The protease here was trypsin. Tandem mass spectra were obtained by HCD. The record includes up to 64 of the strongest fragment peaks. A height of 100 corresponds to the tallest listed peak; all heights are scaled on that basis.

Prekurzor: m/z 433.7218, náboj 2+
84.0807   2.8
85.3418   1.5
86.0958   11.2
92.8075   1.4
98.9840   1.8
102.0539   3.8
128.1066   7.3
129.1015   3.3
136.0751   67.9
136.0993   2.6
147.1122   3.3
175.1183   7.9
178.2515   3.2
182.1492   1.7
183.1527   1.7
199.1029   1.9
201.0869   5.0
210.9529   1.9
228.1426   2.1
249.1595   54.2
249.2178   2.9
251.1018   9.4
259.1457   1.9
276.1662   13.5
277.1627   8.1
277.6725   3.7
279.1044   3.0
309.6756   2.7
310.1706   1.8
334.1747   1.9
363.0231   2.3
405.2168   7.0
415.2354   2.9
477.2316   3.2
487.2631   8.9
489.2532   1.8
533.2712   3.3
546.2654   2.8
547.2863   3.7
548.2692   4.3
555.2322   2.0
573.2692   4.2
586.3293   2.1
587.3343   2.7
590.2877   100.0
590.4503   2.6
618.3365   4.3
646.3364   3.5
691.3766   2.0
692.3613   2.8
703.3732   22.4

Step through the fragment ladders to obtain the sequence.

Precursor m/z = 433.7218, charge = 2+, neutral mass = 865.429 Da.

Take water plus a proton (19.018) as the start and read the y series from the C-terminus:
y1 175.1183: +156.1005 = R
y2 276.1662: +101.0479 = T
y4 533.2712: +257.1050 = a gap that fits A + W, or E + Q (order open)
y5 590.2877: +57.0165 = G
y6 703.3732: +113.0855 = L/I
What is left from the last y ion to MH+: 163.06 = Y

That gives YLG[gap 257.1050]TR; these steps do not settle the rest. L is written for L/I.

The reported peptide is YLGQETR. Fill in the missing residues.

Gap 257.1050 -> QE (257.101)
Total: 865.429 Da calculated, 865.429 Da from the precursor.

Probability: 99%
Peak labels: immonium L/I = 86.0958, immonium E = 102.0539, immonium Y = 136.0751, y1 = 175.1183, a2 = 249.1595, b2-H2O = 259.1457, y2 = 276.1662, b3 = 334.1747, y4 = 533.2712, b5-H2O = 573.2692, y5 = 590.2877, y6 = 703.3732